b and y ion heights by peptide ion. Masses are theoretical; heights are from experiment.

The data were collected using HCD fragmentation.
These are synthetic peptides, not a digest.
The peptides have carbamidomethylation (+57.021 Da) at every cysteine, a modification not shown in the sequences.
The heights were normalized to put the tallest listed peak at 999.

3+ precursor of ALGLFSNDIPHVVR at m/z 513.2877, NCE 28
175.119 70 y1
185.128 296 b2
242.150 262 b3
255.661 22 y4^2+
274.187 73 y2
304.187 78 y5^2+
355.234 45 b4
360.729 27 y6^2+
373.256 44 y3
418.243 7 y7^2+
475.264 66 y8^2+
502.302 9 b5
510.315 45 y4
518.780 316 y9^2+
583.304 59 b11^2+
592.315 669 y10^2+
607.367 999 y5
648.857 96 y11^2+
677.367 617 y12^2+
720.452 139 y6
733.909 22 y13^2+
835.478 100 y7
949.521 123 y8
1036.553 180 y9
1183.622 36 y10

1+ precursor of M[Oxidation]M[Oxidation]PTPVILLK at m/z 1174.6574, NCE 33
260.197 57 y2
295.078 505 b2
373.281 116 y3
486.365 307 y4
493.179 390 b4
682.486 999 y6
689.300 208 b6
783.534 30 y7
802.384 164 b7
880.587 781 y8
915.468 148 b8
1027.622 68 y9

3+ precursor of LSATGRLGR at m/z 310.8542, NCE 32
175.119 108 y1
201.123 22 b2
232.140 63 y2
251.166 11 y4^2+
279.677 45 y5^2+
330.201 112 y6^2+
345.224 134 y3
365.720 320 y7^2+
378.722 7 b8^2+
409.236 999 y8^2+
501.326 2 y4
558.347 24 y5
586.331 3 b6
659.395 21 y6
730.432 2 y7

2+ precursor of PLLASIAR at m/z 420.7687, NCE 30
175.119 57 y1
211.144 441 b2
246.156 15 y2
315.700 3 y6^2+
324.228 75 b3
359.240 24 y3
395.265 19 b4
446.272 160 y4
482.297 4 b5
517.309 459 y5
630.393 999 y6
743.477 339 y7

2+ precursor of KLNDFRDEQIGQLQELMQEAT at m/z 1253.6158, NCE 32
120.066 119 y1
242.186 103 b2
356.229 97 b3
448.204 116 y4
471.256 381 b4
630.323 160 b10^2+
722.863 932 b12^2+
774.426 137 b6
779.405 368 b13^2+
843.434 632 b14^2+
889.453 373 b7
907.955 999 b15^2+
964.497 273 b16^2+
1018.491 350 y17^2+
1018.495 350 b8
1094.047 170 b18^2+
1146.554 450 b9
1259.638 360 b10

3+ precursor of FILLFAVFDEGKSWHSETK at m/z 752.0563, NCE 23
147.113 9 y1
248.160 30 y2
261.160 463 b2
374.244 264 b3
464.235 6 y4
487.328 95 b4
530.265 6 y9^2+
594.786 10 y10^2+
601.294 8 y5
634.396 34 b5
652.299 14 y11^2+
705.433 23 b6
725.833 65 y12^2+
734.398 9 b13^2+
775.368 102 y13^2+
810.886 270 y14^2+
884.420 593 y15^2+
940.963 393 y16^2+
997.505 999 y17^2+
1004.004 25 b17^2+
1054.047 24 y18^2+
1054.528 37 b18^2+

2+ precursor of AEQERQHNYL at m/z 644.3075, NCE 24
201.087 21 b2
295.165 58 y2
329.146 13 b3
409.208 60 y3
440.207 85 b7^2+
458.188 20 b4
497.228 775 b8^2+
544.268 148 y8^2+
546.267 56 y4
578.760 999 b9^2+
608.789 32 y9^2+
614.289 46 b5
742.348 85 b6
830.427 48 y6
879.407 246 b7
959.469 38 y7
993.450 69 b8
1087.528 40 y8

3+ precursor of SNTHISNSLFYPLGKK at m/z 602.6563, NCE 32
147.113 45 y1
202.082 49 b2
271.687 122 y5^2+
275.208 36 y2
332.229 148 y3
353.218 77 y6^2+
377.678 12 b7^2+
421.194 111 b8^2+
426.753 41 y7^2+
440.189 114 b4
445.313 87 y4
477.736 11 b9^2+
542.366 999 y5
553.273 222 b5
640.305 79 b6
705.429 456 y6
752.420 27 y13^2+
754.348 113 b7
802.943 10 y14^2+
841.380 475 b8
852.498 646 y7
954.464 178 b9
965.582 42 y8
1052.614 12 y9
1101.532 193 b10
1253.689 28 y11
1264.596 21 b11

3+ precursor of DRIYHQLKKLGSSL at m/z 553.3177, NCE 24
110.071 108 imm(H)
132.102 489 y1
219.134 316 y2
343.174 157 b5^2+
407.204 999 b6^2+
423.276 93 y8^2+
463.746 470 b7^2+
487.306 468 y9^2+
527.793 176 b8^2+
591.841 116 b9^2+
685.342 570 b5
720.410 158 b12^2+
732.461 336 y7
763.926 172 b13^2+
845.545 394 y8